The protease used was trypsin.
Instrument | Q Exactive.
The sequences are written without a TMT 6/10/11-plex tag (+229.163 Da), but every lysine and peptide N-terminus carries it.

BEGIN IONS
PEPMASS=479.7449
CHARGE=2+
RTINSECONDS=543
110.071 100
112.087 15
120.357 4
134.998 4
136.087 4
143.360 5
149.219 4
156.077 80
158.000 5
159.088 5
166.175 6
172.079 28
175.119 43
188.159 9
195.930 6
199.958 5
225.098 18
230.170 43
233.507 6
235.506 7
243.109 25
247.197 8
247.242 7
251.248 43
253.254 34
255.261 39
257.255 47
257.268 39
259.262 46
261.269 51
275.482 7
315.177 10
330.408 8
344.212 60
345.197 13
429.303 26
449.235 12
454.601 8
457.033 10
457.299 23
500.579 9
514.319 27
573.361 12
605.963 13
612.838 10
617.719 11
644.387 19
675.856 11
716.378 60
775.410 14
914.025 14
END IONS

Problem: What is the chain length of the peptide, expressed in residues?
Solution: Its length is 7 residues.

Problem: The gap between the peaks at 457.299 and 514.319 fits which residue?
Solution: It works out to 57.020, which fits glycine (G) (residue mass 57.021).

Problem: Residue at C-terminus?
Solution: Residue: histidine (H).

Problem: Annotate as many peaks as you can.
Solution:
| m/z | ion |
|---|---|
| 156.077 | y1 |
| 243.109 | y2 |
| 344.212 | b1 |
| 457.299 | b2 |
| 514.319 | b3 |
| 716.378 | b5 |
| 225.098 | y2-18 |
| 429.303 | a2 |
| 110.071 | immonium H |
| 230.170 | cleaved tag |

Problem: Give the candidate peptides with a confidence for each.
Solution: NIGSDSH (high, 95%)